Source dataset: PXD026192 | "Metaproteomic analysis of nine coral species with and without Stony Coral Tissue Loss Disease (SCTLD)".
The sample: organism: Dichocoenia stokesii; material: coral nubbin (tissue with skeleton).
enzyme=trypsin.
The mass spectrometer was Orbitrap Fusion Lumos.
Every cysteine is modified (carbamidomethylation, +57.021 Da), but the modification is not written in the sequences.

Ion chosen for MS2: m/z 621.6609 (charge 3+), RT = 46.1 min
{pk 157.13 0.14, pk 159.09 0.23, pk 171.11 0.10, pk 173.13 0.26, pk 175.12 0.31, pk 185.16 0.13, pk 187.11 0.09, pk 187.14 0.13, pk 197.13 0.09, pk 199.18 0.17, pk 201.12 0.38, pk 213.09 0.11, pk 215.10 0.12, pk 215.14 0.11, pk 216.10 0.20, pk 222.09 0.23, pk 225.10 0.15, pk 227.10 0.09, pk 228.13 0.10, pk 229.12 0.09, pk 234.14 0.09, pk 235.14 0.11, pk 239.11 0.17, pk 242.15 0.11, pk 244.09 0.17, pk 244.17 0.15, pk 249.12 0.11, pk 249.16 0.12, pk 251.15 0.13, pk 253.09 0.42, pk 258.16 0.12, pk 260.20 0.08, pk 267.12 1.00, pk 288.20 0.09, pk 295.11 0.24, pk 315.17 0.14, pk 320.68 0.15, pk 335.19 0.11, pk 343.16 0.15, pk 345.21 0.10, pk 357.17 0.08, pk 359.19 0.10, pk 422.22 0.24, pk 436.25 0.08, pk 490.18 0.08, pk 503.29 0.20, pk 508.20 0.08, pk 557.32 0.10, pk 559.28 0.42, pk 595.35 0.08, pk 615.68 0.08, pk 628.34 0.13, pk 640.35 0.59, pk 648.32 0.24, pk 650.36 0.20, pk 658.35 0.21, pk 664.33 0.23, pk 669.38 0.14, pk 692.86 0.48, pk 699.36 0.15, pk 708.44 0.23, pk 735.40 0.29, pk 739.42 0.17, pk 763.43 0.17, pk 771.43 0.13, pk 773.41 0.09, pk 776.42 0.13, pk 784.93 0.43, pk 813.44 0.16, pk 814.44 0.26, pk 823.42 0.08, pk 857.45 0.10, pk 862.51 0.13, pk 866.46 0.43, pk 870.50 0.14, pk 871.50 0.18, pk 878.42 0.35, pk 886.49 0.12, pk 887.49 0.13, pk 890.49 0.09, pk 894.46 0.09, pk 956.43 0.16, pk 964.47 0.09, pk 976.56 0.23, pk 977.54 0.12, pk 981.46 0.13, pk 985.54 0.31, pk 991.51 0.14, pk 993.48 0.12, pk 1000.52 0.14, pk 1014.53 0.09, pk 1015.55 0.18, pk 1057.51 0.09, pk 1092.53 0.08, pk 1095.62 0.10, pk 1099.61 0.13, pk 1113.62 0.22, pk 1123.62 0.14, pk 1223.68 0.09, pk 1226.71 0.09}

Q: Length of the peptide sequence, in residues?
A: 16 residues in total.

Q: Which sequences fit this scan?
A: MYVDQLKDVLVHSTSK
Probability: 0.99

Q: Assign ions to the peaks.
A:
234.14  y2+
267.12  a2+
295.11  b2+
320.68  y6-H2O++
335.19  y3+
343.16  internal VDQ
357.17  internal DQL
422.22  y4+
557.32  y10++
559.28  y5+
640.35  y6-H2O+
658.35  y6+
669.38  y12-NH3++
735.40  y13++
771.43  y7+
776.42  y14-NH3++
784.93  y14++
857.45  y15-H2O++
866.46  y15++
870.50  y8+
985.54  y9+
993.48  b8+
1092.53  b9+
1095.62  y10-H2O+
1113.62  y10+
1226.71  y11+
Probably co-isolated: APIRPDIVNFVHTNLR (3+, m/z 621.35): y1+ 175.12, y2+ 288.20, y4+ 503.29, b6+ 650.36, y6+ 739.42, y7+ 886.49, b9+ 976.56, b10+ 1123.62